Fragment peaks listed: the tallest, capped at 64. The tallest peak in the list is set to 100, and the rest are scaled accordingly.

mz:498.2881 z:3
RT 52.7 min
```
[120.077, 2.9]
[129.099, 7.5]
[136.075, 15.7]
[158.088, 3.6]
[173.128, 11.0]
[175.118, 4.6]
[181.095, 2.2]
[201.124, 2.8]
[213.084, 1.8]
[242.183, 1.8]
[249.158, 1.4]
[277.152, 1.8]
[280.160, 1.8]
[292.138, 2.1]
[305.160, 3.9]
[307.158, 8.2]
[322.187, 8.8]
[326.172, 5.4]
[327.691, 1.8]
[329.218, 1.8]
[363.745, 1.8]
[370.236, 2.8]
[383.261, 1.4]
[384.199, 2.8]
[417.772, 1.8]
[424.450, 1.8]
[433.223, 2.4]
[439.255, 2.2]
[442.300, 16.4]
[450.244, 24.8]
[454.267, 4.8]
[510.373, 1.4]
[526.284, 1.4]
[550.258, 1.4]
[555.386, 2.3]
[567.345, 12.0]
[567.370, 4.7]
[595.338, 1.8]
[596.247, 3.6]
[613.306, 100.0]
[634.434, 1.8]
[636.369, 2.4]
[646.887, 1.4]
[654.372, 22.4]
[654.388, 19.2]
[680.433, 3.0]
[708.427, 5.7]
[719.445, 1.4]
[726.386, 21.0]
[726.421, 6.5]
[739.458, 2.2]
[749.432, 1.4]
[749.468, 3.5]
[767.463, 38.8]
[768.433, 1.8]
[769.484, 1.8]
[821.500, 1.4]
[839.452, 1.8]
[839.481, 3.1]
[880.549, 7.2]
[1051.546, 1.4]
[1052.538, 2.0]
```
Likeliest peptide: SIKIPDLIYQFR
Certainty: very strong, 99%
Runners-up: none
PTMs: none
Theoretical neutral mass: 1491.8449 Da
Precursor mass error: -1.7 ppm
Precursor neutral mass: 1491.842 Da
Marked peaks:
613.306,y4
767.463,b7
450.244,y3
726.386,y5
654.388,b6
442.300,b4
136.075,imm Y
173.128,a2
322.187,y2
307.158,y4^2
880.549,b8
326.172,internal-IPD
454.267,internal-KIPD
175.118,y1
305.160,y2-NH3
158.088,y1-NH3
749.468,b7-H2O
839.481,y6
201.124,b2
636.369,b6-H2O
433.223,y3-NH3
439.255,internal-IPDL
213.084,internal-PD
242.183,internal-IK
277.152,internal-IY
327.691,b6^2
329.218,b3
249.158,internal-IY-CO
526.284,y8^2
1051.546,y8

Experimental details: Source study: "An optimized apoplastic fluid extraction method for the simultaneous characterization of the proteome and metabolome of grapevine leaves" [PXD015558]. Sample organism: Vitis vinifera. Experimental condition: material: leaf apoplastic fluid; extract: apoplastic proteins, methanol/ammonium acetate precipitated, in-gel trypsin digest. Enzyme used for proteolysis: trypsin. Source instrument: TripleTOF 6600.